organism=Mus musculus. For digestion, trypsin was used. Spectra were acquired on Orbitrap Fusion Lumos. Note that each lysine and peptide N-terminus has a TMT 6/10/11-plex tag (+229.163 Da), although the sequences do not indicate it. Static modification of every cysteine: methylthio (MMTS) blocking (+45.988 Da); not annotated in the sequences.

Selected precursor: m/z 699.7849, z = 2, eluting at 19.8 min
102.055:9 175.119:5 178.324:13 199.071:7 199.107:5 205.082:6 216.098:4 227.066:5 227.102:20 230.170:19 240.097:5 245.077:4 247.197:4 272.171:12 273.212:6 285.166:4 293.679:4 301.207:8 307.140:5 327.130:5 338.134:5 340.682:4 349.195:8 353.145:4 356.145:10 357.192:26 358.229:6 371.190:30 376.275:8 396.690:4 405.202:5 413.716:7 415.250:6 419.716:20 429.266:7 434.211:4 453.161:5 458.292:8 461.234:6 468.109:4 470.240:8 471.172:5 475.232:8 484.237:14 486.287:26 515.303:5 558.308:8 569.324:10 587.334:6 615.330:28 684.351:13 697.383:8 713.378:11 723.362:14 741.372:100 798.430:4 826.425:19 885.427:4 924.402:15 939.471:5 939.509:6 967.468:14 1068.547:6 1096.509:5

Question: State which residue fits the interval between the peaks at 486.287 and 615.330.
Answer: The gap comes to 129.043. The residue that fits is glutamate (E), residue mass 129.043.

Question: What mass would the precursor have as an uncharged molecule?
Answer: It is 1397.555 Da, since (m/z − 1.00728) × 2 gives that value.

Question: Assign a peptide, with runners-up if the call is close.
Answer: AGGAES[+79.9663]GPEEDA
ID confidence: almost certain, 99%

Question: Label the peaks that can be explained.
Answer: 102.06 imm E, 205.08 y2, 230.17 whole tag, 273.21 a1, 301.21 b1, 338.13 PEE-H2O internal, 356.15 PEE internal, 358.23 b2, 415.25 b3, 458.29 a4, 471.17 PEED internal, 486.29 b4, 587.33 a5, 615.33 b5, 684.35 b6-H3PO4, 741.37 b7-H3PO4, 967.47 b9-H3PO4, 1096.51 b10-H3PO4

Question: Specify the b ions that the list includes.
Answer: b1, b2, b3, b4 and b5.

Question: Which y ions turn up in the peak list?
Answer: y2.